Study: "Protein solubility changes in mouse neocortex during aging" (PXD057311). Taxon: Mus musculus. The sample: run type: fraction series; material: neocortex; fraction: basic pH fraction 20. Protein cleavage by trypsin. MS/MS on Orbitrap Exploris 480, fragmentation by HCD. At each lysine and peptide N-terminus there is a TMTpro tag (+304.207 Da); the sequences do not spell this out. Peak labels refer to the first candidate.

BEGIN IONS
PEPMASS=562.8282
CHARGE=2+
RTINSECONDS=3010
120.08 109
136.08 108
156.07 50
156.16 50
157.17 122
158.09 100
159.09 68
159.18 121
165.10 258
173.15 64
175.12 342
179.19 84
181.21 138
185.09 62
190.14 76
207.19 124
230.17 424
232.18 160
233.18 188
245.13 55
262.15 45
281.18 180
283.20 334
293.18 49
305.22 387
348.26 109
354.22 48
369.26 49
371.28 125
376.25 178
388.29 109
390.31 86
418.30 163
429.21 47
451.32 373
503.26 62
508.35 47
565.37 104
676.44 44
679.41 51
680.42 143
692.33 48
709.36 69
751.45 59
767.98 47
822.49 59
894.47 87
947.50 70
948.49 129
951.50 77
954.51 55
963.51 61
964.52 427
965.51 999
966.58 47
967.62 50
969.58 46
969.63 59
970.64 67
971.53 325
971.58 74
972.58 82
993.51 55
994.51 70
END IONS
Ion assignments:
- y1 +R, 175.12
- y2 +S, 262.15
- y5 +GPS, 503.26
- b1 +L, 418.30
- b2 +F, 565.37
- b4 +GG, 679.41
- y1-NH3, 158.09
- y2-NH3, 245.13
- y4-NH3, 429.21
- a1, 390.31
- immonium F, 120.08
- whole tag, 305.22
Proposed sequence: LFGGPSSR
ID confidence: fairly confident, 90%
Mods: only the fixed ones; Calculated monoisotopic mass: 1123.6310 Da; Mass error: +9.6 ppm; Bonds covered: 6 of 7; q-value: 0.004; Protein: Rho guanine nucleotide exchange factor 17 (Arhgef17, Q80U35); Taxon: Mus musculus; Stretches of unproven order: P5-S6